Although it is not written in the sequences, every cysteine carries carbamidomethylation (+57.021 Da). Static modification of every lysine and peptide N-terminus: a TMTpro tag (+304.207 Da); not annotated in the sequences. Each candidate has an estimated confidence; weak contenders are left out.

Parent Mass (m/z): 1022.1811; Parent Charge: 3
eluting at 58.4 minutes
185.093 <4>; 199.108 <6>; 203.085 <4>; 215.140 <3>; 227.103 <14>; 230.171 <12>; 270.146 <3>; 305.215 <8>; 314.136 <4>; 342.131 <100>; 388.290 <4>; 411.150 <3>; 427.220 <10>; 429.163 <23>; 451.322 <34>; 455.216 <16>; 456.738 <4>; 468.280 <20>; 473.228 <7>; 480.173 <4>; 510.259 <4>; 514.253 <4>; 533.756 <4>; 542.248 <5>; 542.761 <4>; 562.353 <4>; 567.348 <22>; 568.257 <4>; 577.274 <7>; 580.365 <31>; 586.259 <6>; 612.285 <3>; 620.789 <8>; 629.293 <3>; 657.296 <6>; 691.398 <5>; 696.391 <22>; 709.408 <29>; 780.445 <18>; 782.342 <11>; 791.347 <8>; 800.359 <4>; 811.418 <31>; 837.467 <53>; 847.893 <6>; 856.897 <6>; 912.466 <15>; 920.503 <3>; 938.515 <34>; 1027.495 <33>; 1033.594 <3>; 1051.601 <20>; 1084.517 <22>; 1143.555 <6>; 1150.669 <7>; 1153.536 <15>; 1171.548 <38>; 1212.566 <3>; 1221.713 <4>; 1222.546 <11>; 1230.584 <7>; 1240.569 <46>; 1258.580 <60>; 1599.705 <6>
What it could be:
* YVEDTDGSSPEDLMAVLTGAEEK 0.99
Calculated monoisotopic mass: 3063.5091 Da | Bonds covered: 19 of 22 | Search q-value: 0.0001 | Protein match: Reticulon-3 (Rtn3, Q9ES97) | Protein positions: 589-611 | Neutral mass: 3063.521 Da | Order not shown by the fragments: P10-D12, L13-M14
Fragment annotation:
m/z 342.131: internal PED
m/z 1258.580: b_9
m/z 837.467: y_5
m/z 1240.569: b_9-H2O
m/z 1171.548: b_8
m/z 938.515: y_6
m/z 451.322: y_1
m/z 1027.495: b_6
m/z 811.418: b_4
m/z 580.365: y_2
m/z 709.408: y_3
m/z 429.163: internal SPED
m/z 567.348: b_2
m/z 1084.517: b_7
m/z 696.391: b_3
m/z 468.280: b_1
m/z 1051.601: y_7
m/z 780.445: y_4
m/z 455.216: internal PEDL
m/z 1153.536: b_8-H2O
m/z 912.466: b_5
m/z 227.103: internal PE
m/z 305.215: cleaved tag
m/z 1230.584: a_9
m/z 1150.669: y_8
m/z 1599.705: b_12
m/z 586.259: internal PEDLM
m/z 199.108: internal PE-CO
m/z 657.296: internal PEDLMA
m/z 1143.555: a_8
m/z 691.398: y_3-H2O
m/z 314.136: internal SPE
m/z 562.353: y_2-H2O
m/z 203.085: internal MA
m/z 1221.713: y_9
m/z 185.093: internal SP
m/z 1033.594: y_7-H2O
m/z 215.140: internal LT
m/z 920.503: y_6-H2O

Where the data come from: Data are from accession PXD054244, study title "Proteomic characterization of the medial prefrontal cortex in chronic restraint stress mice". The sample analysed here came from Mus musculus. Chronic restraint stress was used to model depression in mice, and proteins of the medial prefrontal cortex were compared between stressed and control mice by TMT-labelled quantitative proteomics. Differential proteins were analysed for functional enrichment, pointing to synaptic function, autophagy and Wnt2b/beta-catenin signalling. Sample details: material: medial prefrontal cortex. Digestion: trypsin. Measured on Orbitrap Fusion Lumos.